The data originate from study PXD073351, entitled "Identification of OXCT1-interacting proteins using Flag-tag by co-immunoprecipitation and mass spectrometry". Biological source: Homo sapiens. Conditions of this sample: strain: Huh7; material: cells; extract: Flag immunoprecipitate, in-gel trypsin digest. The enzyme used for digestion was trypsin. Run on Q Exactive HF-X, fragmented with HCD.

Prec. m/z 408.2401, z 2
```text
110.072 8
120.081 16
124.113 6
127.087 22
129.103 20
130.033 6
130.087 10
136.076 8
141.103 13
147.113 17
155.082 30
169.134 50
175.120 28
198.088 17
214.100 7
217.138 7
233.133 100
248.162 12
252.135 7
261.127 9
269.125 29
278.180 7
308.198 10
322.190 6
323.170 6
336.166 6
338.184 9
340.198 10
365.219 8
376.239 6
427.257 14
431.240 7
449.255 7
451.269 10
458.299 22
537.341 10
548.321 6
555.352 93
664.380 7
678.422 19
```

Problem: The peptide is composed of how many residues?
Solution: A total of 7 residues.

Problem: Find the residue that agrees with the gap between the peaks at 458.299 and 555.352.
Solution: The interval measures 97.053 and matches proline (P), residue mass 97.053.

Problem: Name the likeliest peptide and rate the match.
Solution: M[Oxidation]LPPLTK [0.99]

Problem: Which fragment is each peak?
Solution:
129.10  y1-H2O
130.09  y1-NH3
147.11  y1
233.13  a2
248.16  y2
261.13  b2
278.18  y5(2+)
308.20  int. LPP
376.24  precursor-CH4SO(2+)
458.30  y4
537.34  y5-H2O
555.35  y5

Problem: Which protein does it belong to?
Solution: Interferon regulatory factor 1 (IRF1, P10914), residues 111 to 117.

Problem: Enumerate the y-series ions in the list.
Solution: y1, y2, y4 and y5.

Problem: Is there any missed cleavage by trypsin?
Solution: No missed sites.